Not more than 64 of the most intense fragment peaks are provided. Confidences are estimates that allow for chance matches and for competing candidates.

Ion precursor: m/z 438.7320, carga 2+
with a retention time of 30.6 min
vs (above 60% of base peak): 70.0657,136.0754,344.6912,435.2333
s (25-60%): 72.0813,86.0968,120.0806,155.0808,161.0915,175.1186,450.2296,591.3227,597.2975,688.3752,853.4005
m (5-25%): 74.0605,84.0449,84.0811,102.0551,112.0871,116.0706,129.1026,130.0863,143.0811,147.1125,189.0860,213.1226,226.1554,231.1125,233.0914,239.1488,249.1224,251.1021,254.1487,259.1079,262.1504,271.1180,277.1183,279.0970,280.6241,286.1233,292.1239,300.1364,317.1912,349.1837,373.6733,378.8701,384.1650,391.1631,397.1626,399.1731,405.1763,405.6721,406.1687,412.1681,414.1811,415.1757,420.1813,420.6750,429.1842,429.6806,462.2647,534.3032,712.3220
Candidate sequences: {"STPGVPYR": 0.98}
Mods: none; Monoisotopic mass: 875.4501 Da; Mass error: -0.8 ppm; Cleavages seen: 5 of 7; Protein's organism: Mus musculus; Neutral mass: 875.449 Da; Order not fixed by the main ion series: S1-T2, P6-Y7
Assigned peaks:
Imm-P	70.0657
Imm-V	72.0813
Imm-T	74.0605
Imm-R-NH3	112.0871
Imm-Y	136.0754
a2	161.0915
y1	175.1186
b2	189.0860
internal-PGV	254.1487
y6²⁺	344.6912
y3	435.2333
y4	534.3032
y5	591.3227
y6	688.3752
Further peaks fit a co-eluting peptide: YDFTSSR (2+), giving y2 262.1504, b2 279.0970, y3 349.1837, y4 450.2296, y5 597.2975, y6 712.3220

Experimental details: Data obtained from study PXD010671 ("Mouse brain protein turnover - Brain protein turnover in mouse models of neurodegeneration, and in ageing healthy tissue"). Organism: Mus musculus. The sample: medium: heavy lysine (13C6-lysine) diet. Proteolytic enzyme: trypsin. Tandem mass spectra were obtained on Q Exactive by means of HCD fragmentation.